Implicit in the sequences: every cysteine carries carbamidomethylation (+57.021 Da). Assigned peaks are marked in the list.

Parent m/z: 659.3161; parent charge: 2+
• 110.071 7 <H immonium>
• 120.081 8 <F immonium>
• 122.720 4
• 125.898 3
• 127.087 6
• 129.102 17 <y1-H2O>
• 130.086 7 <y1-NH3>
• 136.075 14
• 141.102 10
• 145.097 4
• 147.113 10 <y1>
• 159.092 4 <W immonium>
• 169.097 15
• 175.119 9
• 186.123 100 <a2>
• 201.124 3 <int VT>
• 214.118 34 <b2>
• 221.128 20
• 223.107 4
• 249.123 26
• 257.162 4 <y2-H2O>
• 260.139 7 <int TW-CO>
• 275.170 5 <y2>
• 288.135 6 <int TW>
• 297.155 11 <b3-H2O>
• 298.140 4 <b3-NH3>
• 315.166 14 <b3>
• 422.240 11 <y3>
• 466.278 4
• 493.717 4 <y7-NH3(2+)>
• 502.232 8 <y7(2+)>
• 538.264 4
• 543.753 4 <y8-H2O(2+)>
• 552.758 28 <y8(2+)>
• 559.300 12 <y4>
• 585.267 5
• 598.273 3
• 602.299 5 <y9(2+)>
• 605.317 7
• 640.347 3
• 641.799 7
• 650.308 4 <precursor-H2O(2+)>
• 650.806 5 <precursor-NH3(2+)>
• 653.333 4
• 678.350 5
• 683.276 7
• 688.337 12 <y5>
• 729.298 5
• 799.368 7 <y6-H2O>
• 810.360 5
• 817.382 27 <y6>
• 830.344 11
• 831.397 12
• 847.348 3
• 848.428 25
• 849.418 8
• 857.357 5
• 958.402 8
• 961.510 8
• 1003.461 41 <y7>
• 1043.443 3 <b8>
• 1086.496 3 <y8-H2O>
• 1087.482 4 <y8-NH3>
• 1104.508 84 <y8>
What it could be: {"NVTWEEHFQK": "high, 99%"}
PTMs: none
Elemental formula: C60H84N16O18
Mass error: +2.0 ppm
Intensity explained: 66%
Bond coverage: 9 of 9
Protein: 4Fe-4S dicluster domain-containing protein (JAZ07_23820, A0A9E4N8G6)
Cleavage: one end was not made by the enzyme

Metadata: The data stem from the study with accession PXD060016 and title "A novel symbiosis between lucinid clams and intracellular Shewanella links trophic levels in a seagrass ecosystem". Recorded for this sample: organism: Loripes orbiculatus with symbionts (Candidatus Thiodiazotropha taylori, Shewanella sp.); material: gill tissue; setting: intertidal seagrass sediment. The proteins had been digested by trypsin. The instrument was Q Exactive HF, and the fragmentation method was HCD.